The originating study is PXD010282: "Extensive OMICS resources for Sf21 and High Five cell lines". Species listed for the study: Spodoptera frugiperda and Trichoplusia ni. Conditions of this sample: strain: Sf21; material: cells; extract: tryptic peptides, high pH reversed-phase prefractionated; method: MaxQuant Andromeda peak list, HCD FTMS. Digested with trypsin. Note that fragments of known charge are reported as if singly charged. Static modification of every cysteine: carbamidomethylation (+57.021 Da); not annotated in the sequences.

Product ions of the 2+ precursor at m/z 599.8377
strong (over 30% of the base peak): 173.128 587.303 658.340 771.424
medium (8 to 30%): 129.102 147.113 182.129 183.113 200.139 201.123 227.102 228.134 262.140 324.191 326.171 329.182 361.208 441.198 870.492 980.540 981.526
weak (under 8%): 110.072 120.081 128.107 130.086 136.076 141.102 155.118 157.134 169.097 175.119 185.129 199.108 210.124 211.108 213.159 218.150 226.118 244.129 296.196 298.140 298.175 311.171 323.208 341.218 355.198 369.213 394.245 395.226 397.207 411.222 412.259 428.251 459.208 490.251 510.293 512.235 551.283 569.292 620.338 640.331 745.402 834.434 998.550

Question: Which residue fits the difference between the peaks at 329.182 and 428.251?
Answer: A gap of 99.069 fits valine (V), residue mass 99.068.

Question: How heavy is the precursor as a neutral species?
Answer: That works out to 1197.661 Da: (m/z − 1.00728) × 2.

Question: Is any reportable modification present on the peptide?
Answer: No, there is none to report.

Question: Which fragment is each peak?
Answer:
| m/z | ion |
|---|---|
| 147.113 | y1 +K |
| 262.140 | y2 +D |
| 361.208 | y3 +V |
| 490.251 | y4 +E |
| 587.303 | y5 +P |
| 658.340 | y6 +A |
| 771.424 | y7 +L |
| 870.492 | y8 +V |
| 998.550 | y9 +Q |
| 201.123 | b2 +TV |
| 329.182 | b3 +Q |
| 428.251 | b4 +V |
| 129.102 | y1-H2O |
| 130.086 | y1-NH3 |
| 244.129 | y2-H2O |
| 569.292 | y5-H2O |
| 640.331 | y6-H2O |
| 980.540 | y9-H2O |
| 981.526 | y9-NH3 |
| 183.113 | b2-H2O |
| 311.171 | b3-H2O |
| 411.222 | b4-NH3 |
| 173.128 | a2 |
| 141.102 | internal AP-CO |
| 157.134 | internal LA-CO |
| 169.097 | internal AP |
| 185.129 | internal LA |
| 199.108 | internal PE-CO |
| 200.139 | internal VQ-CO |
| 213.159 | internal VL |
| 227.102 | internal PE |
| 228.134 | internal VQ |
| 298.140 | internal APE |
| 326.171 | internal PEV |
| 341.218 | internal QVL |
| 397.207 | internal APEV |
| 441.198 | internal PEVD |

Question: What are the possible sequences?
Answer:
1. TVQVLAPEVDK (very high, 99%)

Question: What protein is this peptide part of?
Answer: Cytoplasmic FMR1-interacting protein (LOC118281268, A0A9R0E225, Spodoptera frugiperda), residues 113 to 123 (shared; other genes: 2).

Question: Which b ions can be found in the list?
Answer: b2, b3 and b4.

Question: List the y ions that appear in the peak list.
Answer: y1, y2, y3, y4, y5, y6, y7, y8 and y9.